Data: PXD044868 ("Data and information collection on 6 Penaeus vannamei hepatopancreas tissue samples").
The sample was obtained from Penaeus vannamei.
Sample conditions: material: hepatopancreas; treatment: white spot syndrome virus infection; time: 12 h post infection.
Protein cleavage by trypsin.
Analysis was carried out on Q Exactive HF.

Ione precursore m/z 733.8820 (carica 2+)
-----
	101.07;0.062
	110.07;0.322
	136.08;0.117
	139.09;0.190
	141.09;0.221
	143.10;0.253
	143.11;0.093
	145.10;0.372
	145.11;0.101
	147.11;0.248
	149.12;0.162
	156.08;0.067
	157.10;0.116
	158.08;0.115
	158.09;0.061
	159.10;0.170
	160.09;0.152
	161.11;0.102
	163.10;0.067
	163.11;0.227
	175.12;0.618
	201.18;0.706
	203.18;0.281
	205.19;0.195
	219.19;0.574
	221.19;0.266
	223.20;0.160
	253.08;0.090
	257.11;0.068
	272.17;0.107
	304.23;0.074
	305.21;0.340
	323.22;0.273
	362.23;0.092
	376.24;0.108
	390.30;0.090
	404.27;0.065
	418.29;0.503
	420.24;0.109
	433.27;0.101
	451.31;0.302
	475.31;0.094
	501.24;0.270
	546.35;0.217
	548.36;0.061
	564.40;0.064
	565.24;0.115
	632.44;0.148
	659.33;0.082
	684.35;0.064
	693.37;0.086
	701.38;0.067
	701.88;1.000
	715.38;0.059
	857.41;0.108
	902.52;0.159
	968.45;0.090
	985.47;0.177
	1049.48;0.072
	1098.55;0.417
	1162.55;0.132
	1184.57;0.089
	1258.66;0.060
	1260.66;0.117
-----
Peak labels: 701.88 precursor-CH4SO++; 175.12 y1; 418.29 b1; 501.24 y4-CH4SO; 546.35 b2; 985.47 y8-CH4SO; 902.52 b5; 565.24 y4; 857.41 y7-CH4SO; 390.30 a1; 1049.48 y8; 101.07 Q immonium; 158.09 y1-NH3
Call: (+304.21)-LQLQDQM(+15.99)DR
ID confidence: very high
Other possibilities: none found
Modified residues: an iTRAQ 8-plex tag on the N-terminus and oxidation on M7 | Elemental formula: C53[13C]7H103N18[15N]O21S | Theoretical neutral mass: 1465.7502 Da | Observed mass: 1465.749 Da | Order taken from the database: L3-D5, Q6-D8